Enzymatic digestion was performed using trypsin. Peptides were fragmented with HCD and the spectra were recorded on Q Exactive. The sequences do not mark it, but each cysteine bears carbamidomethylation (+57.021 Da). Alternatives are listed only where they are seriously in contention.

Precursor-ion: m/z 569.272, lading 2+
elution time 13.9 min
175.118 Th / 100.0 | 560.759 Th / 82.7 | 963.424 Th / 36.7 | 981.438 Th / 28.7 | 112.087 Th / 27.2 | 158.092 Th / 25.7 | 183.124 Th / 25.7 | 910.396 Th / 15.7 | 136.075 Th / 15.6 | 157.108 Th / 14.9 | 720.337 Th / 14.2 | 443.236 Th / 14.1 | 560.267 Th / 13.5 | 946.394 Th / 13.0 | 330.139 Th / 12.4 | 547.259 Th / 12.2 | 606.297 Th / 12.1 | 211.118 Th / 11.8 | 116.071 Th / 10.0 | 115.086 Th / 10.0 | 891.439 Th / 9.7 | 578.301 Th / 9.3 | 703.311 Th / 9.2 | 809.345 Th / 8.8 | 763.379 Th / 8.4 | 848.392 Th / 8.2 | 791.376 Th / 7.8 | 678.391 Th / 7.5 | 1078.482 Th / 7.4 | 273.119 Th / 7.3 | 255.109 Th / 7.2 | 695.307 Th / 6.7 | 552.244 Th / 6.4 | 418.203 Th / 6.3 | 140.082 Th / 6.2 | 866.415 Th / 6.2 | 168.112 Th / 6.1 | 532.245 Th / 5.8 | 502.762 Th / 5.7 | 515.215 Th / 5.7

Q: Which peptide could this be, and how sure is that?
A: RATNYNAGDR, 99%

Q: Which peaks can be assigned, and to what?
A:
imm. R-NH3: 112.087
imm. Y: 136.075
y1-H2O: 157.108
y1-NH3: 158.092
y1: 175.118
b2-NH3: 211.118
y2-NH3: 273.119
y3-NH3: 330.139
y4: 418.203
b4: 443.236
y5-NH3: 515.215
y5: 532.245
prec-H2O++: 560.267
prec-NH3++: 560.759
a5: 578.301
b5: 606.297
y6: 695.307
b6-NH3: 703.311
b6: 720.337
a7: 763.379
b7: 791.376
y7: 809.345
b8: 848.392
y8: 910.396
b9-NH3: 946.394
b9: 963.424
y9: 981.438

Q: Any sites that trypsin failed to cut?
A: Yes, 1: after R1.

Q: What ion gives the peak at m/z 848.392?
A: Peak m/z 848.392 -> b8: the first 8 residues (RATNYNAG), charge 1+.